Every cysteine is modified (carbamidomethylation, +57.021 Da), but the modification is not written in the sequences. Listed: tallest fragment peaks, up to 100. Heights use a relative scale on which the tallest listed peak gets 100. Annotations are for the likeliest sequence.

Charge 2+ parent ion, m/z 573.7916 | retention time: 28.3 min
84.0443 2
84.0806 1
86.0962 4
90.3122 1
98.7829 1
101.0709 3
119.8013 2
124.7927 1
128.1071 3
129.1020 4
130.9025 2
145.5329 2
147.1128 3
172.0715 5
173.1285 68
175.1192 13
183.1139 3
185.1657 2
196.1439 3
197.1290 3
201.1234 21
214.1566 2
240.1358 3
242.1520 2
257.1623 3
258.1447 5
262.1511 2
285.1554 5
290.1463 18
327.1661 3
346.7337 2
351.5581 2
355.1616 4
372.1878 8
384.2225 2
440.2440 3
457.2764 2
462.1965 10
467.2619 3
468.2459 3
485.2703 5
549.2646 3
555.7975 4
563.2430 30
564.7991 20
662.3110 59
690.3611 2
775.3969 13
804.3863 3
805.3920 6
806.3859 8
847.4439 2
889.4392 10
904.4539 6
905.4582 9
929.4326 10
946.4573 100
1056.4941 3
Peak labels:
175.1192 y1+
290.1463 y2+
462.1965 y4+
563.2430 y5+
662.3110 y6+
775.3969 y7+
889.4392 y8+
946.4573 y9+
201.1234 b2+
258.1447 b3+
372.1878 b4+
485.2703 b5+
929.4326 y9-NH3+
183.1139 b2-H2O+
240.1358 b3-H2O+
355.1616 b4-NH3+
467.2619 b5-H2O+
468.2459 b5-NH3+
173.1285 a2+
457.2764 a5+
172.0715 internal GN
285.1554 internal GNI
384.2225 internal VGNI
86.0962 Imm-L/I
Peptide: TVGNIVTGDDR (very strong)
Mods: none | Formula: C46H79N15O19 | Calculated monoisotopic mass: 1145.5677 Da | Precursor error: +0.9 ppm | Cleavages seen: 8 of 10 | Protein match: Importin subunit alpha (TGME49_252290, A0A125YID0) | Species: Toxoplasma gondii | Observed mass: 1145.569 Da

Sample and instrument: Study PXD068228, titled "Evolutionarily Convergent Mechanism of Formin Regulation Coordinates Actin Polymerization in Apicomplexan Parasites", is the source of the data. The origin of the sample is Toxoplasma gondii ME49. The sample: strain: ME49; extract: in-gel tryptic digest. For digestion, trypsin was used. Spectrometer: Orbitrap Eclipse.